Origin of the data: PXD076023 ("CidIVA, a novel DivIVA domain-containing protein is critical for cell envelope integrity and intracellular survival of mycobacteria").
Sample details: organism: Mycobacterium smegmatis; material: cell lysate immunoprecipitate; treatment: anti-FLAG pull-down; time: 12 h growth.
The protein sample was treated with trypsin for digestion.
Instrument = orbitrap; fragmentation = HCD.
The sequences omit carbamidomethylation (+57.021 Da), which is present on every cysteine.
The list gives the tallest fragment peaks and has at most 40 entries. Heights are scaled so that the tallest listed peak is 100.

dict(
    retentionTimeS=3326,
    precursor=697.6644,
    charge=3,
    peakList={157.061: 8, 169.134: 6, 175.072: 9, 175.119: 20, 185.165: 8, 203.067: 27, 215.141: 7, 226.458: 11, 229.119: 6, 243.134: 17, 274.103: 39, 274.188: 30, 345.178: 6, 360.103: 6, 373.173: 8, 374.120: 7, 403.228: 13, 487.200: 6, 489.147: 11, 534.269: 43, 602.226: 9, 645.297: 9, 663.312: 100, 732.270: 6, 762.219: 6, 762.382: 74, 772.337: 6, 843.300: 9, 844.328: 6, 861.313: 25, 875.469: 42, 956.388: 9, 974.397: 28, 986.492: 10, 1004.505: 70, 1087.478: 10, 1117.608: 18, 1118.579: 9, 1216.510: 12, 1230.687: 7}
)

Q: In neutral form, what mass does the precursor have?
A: 2089.971 Da = 3 × (m/z − 1.00728).

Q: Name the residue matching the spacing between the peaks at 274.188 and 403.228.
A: The separation is 129.040, consistent with glutamate (E) at residue mass 129.043.

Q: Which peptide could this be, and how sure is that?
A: SDAVDDEELIELVEMEVR, 99%

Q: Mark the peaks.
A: a2+ (175.072); y1+ (175.119); b2+ (203.067); internal-EL-CO (215.141); internal-VE (229.119); internal-EL (243.134); b3+ (274.103); y2+ (274.188); a4+ (345.178); internal-DDE (360.103); b4+ (373.173); internal-DEE (374.120); y3+ (403.228); internal-DEEL (487.200); internal-DDEE (489.147); y4+ (534.269); y5-H2O+ (645.297); y5+ (663.312); b7+ (732.270); y6+ (762.382); b8-H2O+ (843.300); b8+ (861.313); y7+ (875.469); b9-H2O+ (956.388); b9+ (974.397); y8-H2O+ (986.492); y8+ (1004.505); b10+ (1087.478); y9+ (1117.608); b11+ (1216.510); y10+ (1230.687)

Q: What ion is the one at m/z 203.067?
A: The peak at m/z 203.067 belongs to b2+, i.e. the first 2 residues (SD), charge 1+.

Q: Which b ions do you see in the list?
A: b2, b3, b4, b7, b8, b9, b10 and b11.

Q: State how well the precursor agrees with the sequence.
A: m/z (calc) = 697.6648; error = -0.6 ppm.

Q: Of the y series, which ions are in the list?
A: y1, y2, y3, y4, y5, y6, y7, y8, y9 and y10.